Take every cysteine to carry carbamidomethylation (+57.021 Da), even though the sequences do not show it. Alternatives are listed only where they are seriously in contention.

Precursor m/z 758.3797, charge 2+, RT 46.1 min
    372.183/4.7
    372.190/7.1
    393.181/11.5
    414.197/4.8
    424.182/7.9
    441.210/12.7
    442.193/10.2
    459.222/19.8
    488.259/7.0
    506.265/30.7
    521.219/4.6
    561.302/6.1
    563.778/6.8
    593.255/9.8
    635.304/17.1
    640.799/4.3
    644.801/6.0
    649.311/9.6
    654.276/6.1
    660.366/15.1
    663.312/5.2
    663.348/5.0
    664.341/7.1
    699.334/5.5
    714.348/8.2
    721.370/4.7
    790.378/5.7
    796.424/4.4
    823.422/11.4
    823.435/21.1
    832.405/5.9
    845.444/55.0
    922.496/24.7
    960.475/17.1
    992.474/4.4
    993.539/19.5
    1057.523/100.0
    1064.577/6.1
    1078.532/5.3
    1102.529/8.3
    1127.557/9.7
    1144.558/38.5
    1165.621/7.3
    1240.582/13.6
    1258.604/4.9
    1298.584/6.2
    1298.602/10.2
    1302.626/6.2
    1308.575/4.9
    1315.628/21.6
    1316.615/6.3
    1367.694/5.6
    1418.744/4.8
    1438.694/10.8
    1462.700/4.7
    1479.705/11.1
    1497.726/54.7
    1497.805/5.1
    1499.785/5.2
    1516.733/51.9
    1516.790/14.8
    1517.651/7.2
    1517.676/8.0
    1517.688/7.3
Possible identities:
1. SLGNSPDPLELMDK	0.99
Elemental formula: C64H106N16O24S
Theoretical neutral mass: 1514.7287 Da
Precursor error: +10.7 ppm
Share of listed intensity explained: 48%
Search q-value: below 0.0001
Order not fixed by the main ion series: S1-L2, P8-L9, M12-K14
Assigned peaks: 1057.523 is y(9)+, 845.444 is y(7)+, 1144.558 is y(10)+, 506.265 is y(4)+, 1315.628 is y(12)+, 459.222 is b(5)+, 635.304 is y(5)+, 960.475 is y(8)+, 1240.582 is y(11)-H2O+, 441.210 is b(5)-H2O+, 393.181 is y(3)+, 442.193 is b(5)-NH3+, 1298.602 is y(12)-NH3+, 649.311 is y(12)-H2O++, 372.190 is b(4)+, 488.259 is y(4)-H2O+, 563.778 is y(10)-H2O++, 654.276 is b(7)-NH3+, 1258.604 is y(11)+, 992.474 is b(10)-H2O+

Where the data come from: The sample comes from Chryseobacterium nematophagum. Protein digestion was performed with trypsin. Data acquired on timsTOF HT.